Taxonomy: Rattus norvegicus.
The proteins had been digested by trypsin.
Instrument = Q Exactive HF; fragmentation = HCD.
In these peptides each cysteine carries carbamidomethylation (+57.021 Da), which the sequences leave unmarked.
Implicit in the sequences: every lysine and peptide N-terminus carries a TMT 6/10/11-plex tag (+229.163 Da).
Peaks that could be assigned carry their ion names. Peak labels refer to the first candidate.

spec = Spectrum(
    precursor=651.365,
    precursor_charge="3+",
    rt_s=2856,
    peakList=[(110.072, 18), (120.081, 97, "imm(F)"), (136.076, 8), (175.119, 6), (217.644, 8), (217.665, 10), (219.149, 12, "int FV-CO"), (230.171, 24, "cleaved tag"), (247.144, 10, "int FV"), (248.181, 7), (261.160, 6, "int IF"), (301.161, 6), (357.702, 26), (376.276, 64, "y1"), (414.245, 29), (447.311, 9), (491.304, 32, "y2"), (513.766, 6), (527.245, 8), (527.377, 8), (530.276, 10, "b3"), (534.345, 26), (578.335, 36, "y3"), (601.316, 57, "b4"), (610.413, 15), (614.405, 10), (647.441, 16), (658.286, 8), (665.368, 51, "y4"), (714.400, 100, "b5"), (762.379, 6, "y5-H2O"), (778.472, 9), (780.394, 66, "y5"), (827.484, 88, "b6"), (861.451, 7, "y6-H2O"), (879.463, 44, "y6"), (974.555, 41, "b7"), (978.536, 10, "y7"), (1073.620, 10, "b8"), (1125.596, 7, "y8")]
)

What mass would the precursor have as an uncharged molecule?
The neutral mass is 1951.073 Da, from (m/z − 1.00728) × 3.

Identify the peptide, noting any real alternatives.
DGQAIIFVVDSSDK, 99%

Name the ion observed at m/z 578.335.
The peak at m/z 578.335 is y3: the last 3 residues (SDK), charge 1+.

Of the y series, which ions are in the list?
y1, y2, y3, y4, y5, y6, y7 and y8.

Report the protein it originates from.
ADP-ribosylation factor-like protein 6 (Arl6, A0ABK0LT77), residues 115 to 128.

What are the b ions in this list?
b3, b4, b5, b6, b7 and b8.